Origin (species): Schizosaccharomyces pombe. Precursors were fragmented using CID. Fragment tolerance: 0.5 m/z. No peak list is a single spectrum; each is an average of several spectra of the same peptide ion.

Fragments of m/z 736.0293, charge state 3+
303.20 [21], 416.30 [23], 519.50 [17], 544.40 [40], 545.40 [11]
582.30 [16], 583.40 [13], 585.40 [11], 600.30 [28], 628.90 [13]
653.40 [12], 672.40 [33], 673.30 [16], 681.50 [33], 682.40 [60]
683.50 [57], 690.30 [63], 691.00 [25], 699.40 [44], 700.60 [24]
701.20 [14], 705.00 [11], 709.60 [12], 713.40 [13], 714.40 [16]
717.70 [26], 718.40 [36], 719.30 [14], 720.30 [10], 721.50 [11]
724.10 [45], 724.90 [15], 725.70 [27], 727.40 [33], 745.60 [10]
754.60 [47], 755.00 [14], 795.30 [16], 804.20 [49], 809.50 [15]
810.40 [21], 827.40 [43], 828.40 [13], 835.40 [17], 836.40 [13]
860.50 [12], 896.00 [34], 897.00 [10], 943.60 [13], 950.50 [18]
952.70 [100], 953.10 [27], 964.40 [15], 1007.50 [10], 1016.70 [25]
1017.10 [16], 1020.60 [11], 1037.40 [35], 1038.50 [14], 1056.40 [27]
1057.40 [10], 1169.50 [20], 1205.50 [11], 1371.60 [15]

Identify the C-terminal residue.
Arginine [R].

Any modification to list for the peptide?
No, none.

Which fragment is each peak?
303.20: y_2
416.30: y_3
544.40: y_4
672.40: y_5
835.40: y_6
950.50: y_7
1037.40: y_8
690.30: y_12++
754.60: y_14++
804.20: y_15++
860.50: y_16++
600.30: b_6
699.40: b_7
827.40: b_9
1056.40: b_12
1169.50: b_13
585.40: b_13++
628.90: b_14++
1371.60: b_15
896.00: b_18++
952.70: b_19++
582.30: b_6-H2O
682.40: b_7-NH3
809.50: b_9-H2O
810.40: b_9-NH3
943.60: b_19-H2O++
1007.50: b_20-H2O++
1016.70: b_20++ or y_19-H2O++
545.40: y_4 isotope
673.30: y_5 isotope
700.60: b_7 isotope
828.40: b_9 isotope
1057.40: b_12 isotope

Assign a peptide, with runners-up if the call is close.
{"VGDNTIVGAGGDISDYQQIQR": "confident, 99%"}

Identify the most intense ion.
m/z 952.70 is assigned as b_19++, that is, the first 19 residues (VGDNTIVGAGGDISDYQQI), charge 2+.

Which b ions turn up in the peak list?
b6, b7, b9, b12, b13, b14, b15, b18 and b19.

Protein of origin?
Probable proteasome subunit beta type-7 (SPBC577.10, Q9USQ9), residues 80 to 100.